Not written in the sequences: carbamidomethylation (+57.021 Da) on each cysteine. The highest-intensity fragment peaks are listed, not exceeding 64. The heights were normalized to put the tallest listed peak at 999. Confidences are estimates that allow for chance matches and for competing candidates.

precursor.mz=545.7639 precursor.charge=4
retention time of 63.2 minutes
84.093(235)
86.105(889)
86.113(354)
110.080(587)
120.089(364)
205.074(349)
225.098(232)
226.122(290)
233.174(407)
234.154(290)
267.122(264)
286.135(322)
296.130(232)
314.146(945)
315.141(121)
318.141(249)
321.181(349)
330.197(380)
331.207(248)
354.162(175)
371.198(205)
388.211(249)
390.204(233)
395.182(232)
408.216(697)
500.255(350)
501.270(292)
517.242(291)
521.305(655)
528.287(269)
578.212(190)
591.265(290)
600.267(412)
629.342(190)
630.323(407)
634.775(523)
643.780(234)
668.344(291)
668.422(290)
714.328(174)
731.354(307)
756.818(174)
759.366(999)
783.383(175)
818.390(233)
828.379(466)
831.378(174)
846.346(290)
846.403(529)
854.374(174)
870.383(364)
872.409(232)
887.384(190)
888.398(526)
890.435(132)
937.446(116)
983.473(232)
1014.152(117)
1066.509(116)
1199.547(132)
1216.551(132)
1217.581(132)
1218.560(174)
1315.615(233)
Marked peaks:
mz,ion
321.181,y3 +SSK
408.216,y4 +S
521.305,y5 +I
517.242,b5
630.323,b6 +L
759.366,b7 +E
846.403,b8 +S
983.473,b9 +H
1199.547,b11 +TD
600.267,b11++
643.780,b12++ +S
756.818,b14++ +PE
390.204,y4-H2O
888.398,y16-NH3++
314.146,b3-NH3
828.379,b8-H2O
1066.509,b10-H2O
591.265,b11-H2O++
634.775,b12-H2O++
Suggested sequence: RSSGELESHTDSPEFISSSK, secure, 99%
Calculated mass: 2179.0029 Da
Matched intensity: 41%
Backbone bonds with an ion: 11 of 19
Stretches of unproven order: R1-E5, T10-D11, P13-E14, S18-K20

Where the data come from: The sample: organism: Helicobacter pylori. The digesting enzyme was trypsin.